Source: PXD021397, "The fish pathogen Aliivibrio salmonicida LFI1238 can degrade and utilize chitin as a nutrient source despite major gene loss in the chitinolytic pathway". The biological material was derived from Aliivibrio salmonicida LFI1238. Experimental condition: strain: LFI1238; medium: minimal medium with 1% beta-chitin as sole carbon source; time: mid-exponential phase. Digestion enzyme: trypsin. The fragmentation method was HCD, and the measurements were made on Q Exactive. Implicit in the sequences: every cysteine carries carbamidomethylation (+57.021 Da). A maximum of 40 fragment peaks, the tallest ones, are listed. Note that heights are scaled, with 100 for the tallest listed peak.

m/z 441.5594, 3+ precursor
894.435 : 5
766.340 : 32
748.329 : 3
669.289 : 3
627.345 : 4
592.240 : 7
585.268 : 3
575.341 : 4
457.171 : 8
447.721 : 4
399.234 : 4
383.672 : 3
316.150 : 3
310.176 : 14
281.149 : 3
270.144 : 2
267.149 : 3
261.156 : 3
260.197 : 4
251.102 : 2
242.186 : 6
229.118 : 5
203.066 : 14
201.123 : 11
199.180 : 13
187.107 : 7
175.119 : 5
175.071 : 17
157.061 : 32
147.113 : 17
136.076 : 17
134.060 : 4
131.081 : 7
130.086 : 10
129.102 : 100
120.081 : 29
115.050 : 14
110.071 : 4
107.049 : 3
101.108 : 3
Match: SDIIKPFN[Ammonia-loss]DYK
Posterior probability: 70%
Precursor neutral mass: 1321.656 Da
Identified fragments:
* 101.108 = imm. K
* 120.081 = imm. F
* 129.102 = y1-H2O
* 130.086 = y1-NH3
* 136.076 = imm. Y
* 147.113 = y1
* 175.071 = a2
* 203.066 = b2
* 310.176 = y2
* 316.150 = b3
* 383.672 = y6++
* 447.721 = y7++
* 457.171 = PFN[Ammonia-loss]D internal
* 669.289 = y5
* 748.329 = y6-H2O
* 766.340 = y6
* 894.435 = y7